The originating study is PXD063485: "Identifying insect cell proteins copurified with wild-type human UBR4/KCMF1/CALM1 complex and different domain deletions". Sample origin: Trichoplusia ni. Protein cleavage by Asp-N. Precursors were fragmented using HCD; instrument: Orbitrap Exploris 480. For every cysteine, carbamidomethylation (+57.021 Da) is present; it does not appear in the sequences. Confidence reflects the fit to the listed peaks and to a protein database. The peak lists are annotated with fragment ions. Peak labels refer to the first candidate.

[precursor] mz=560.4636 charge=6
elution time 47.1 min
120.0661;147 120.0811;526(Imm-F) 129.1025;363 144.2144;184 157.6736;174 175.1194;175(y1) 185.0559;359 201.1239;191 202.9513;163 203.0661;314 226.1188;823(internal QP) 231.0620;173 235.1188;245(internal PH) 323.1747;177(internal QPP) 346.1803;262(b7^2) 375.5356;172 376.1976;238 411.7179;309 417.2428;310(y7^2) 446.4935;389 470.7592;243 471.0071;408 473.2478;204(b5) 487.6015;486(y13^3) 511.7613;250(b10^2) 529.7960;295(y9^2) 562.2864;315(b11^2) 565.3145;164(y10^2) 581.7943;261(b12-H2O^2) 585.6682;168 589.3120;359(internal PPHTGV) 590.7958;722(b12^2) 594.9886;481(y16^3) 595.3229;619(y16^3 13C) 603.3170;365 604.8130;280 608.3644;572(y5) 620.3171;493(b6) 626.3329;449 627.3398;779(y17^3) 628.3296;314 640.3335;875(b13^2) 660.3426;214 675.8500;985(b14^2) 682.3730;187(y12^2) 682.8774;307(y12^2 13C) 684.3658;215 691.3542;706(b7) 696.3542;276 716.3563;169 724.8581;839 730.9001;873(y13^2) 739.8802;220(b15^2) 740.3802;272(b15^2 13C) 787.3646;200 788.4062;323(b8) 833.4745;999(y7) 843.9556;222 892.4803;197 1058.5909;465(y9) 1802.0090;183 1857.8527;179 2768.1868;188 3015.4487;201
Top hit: GRSATFAPPHTGVAQPPPQPPHAPQPQPHAKR
ID confidence: very high
Also possible: -
Modifications: none; Formula: C150H229N49O40; Precursor error: -0.4 ppm; Share of listed intensity explained: 63%; Bonds covered: 18 of 31; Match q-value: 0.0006; Organism: Trichoplusia ni; Measured neutral mass: 3356.738 Da; Termini: one end was not made by the enzyme; Order taken from the database: G1-T5, P9-H10, P17-Q19, P21-H22, P24-Q25, P26-Q27, P28-K31